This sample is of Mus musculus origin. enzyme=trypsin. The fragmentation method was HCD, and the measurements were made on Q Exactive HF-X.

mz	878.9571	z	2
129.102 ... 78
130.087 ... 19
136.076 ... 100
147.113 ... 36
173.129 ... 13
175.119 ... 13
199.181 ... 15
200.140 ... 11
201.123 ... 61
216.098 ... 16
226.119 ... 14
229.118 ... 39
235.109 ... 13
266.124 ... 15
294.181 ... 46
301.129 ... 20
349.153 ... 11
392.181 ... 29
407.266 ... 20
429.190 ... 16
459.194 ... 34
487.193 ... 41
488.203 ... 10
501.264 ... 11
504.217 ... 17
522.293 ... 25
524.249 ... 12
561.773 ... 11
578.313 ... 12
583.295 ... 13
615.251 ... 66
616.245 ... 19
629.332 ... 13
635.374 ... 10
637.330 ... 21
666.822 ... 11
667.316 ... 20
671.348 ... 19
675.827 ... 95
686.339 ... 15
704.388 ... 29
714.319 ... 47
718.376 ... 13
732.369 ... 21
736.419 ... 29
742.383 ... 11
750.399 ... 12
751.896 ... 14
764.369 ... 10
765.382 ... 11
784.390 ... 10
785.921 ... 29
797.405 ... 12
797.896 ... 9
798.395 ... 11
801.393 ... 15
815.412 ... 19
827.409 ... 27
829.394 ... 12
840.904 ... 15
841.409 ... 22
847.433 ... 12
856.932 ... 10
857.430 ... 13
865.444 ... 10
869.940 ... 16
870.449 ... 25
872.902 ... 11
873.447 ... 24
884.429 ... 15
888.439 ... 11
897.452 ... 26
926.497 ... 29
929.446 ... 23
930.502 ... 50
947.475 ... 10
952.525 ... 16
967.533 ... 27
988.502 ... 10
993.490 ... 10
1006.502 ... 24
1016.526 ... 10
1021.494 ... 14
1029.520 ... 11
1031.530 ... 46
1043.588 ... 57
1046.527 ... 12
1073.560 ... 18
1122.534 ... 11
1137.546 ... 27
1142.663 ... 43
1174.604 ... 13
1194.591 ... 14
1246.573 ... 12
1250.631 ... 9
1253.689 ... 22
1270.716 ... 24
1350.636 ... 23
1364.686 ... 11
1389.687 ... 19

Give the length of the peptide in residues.
15 residues long.

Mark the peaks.
- 147.11: y1 +K
- 294.18: y2 +F
- 407.27: y3 +I
- 522.29: y4 +D
- 635.37: y5 +L
- 736.42: y6 +T
- 930.50: y8 +GH
- 1043.59: y9 +L
- 1142.66: y10 +V
- 1270.72: y11 +Q
- 704.39: y12++ +H
- 785.92: y13++ +Y
- 487.19: b4
- 615.25: b5 +Q
- 714.32: b6 +V
- 827.41: b7 +L
- 884.43: b8 +G
- 1021.49: b9 +H
- 1122.53: b10 +T
- 561.77: b10++
- 1350.64: b12 +LD
- 675.83: b12++
- 732.37: b13++ +I
- 129.10: y1-H2O
- 130.09: y1-NH3
- 1253.69: y11-NH3
- 666.82: b12-H2O++
- 667.32: b12-NH3++
- 993.49: a9
- 869.94: precursor-H2O++
- 870.45: precursor-NH3++
- 266.12: int(HQ)
- 301.13: int(YH)
- 429.19: int(YHQ)
- 136.08: immonium Y

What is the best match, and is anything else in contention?
ADYHQVLGHTLDIFK (0.99)
Probable second peptide in the scan: DLYANTVLSGGTTM[Oxidation]YPGIADRM[Oxidation]QK (3+), giving b2 229.12, b3 392.18, y6 764.37, y9 1031.53, y10 1194.59